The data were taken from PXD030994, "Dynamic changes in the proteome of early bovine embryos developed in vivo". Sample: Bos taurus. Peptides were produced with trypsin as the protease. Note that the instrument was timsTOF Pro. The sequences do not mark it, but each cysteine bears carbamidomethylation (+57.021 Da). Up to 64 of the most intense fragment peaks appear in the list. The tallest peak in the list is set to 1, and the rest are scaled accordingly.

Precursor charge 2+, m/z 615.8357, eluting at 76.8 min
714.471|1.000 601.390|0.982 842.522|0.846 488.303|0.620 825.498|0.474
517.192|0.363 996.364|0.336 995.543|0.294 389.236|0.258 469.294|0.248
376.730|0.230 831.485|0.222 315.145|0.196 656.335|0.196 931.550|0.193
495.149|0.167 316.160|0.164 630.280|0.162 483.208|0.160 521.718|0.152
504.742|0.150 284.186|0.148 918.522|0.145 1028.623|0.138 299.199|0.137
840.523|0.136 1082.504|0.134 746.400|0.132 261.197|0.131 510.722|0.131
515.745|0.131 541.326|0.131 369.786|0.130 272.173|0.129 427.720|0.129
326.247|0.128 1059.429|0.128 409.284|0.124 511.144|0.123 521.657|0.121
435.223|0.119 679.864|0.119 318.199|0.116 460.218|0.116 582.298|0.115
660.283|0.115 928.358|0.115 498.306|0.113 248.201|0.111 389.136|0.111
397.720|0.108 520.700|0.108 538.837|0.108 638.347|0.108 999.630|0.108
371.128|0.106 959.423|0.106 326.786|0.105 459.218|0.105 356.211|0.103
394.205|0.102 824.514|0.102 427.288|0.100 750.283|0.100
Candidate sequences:
1. SDWQLIVELK (confidence 99%)
PTMs: none | Elemental formula: C57H91N13O17 | Intensity explained: 41% | Cleavages seen: 6 of 9 | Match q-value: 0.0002 | Residues whose order the peaks leave open: S1-D2, E8-K10
Ion assignments:
  371.128 b3-H2O
  389.136 b3
  389.236 y3
  488.303 y4
  517.192 b4
  601.390 y5
  630.280 b5
  714.471 y6
  824.514 y7-H2O
  825.498 y7-NH3
  842.522 y7
  1028.623 y8